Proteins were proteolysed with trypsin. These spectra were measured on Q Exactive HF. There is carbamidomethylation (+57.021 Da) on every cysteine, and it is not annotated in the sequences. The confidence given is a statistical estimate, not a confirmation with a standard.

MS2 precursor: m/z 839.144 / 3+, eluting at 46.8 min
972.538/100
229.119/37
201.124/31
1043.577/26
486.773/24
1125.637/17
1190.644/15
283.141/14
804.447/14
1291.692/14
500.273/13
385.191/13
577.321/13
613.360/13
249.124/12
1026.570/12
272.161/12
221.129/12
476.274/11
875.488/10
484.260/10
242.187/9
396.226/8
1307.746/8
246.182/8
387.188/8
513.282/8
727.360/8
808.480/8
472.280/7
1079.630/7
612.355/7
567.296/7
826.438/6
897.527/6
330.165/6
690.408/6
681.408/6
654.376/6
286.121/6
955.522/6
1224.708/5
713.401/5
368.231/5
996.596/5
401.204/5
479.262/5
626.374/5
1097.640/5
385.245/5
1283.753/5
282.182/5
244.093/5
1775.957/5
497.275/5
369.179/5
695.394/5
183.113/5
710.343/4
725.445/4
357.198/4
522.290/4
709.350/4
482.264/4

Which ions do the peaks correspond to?
246.182 is y2 +VK | 476.274 is y4 +TE | 577.321 is y5 +T | 690.408 is y6 +L | 804.447 is y7 +N | 875.488 is y8 +A | 972.538 is y9 +P | 486.773 is y9^2 | 1043.577 is y10 +A | 522.290 is y10^2 | 1190.644 is y11 +F | 1291.692 is y12 +T | 229.119 is b2 +VE | 330.165 is b3 +T | 387.188 is b4 +G | 500.273 is b5 +I | 613.360 is b6 +L | 1026.570 is b10 | 1125.637 is b11 +V | 1224.708 is b12 +V | 513.282 is y10-18^2 | 369.179 is b4-18 | 482.264 is b5-18 | 1307.746 is b13-18 | 654.376 is b13-18^2 | 201.124 is a2 | 472.280 is a5 | 1097.640 is a11 | 221.129 is int. TF-28 | 242.187 is int. LK | 249.124 is int. TF | 272.161 is int. TGI | 283.141 is int. PAN | 286.121 is int. PGM | 385.191 is int. PGMV | 385.245 is int. TGIL | 396.226 is int. PANL | 401.204 is int. ETGI | 484.260 is int. PGMVV | 497.275 is int. PANLT

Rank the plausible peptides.
1) VETGILKPGMVVTFAPANLTTEVK | 99%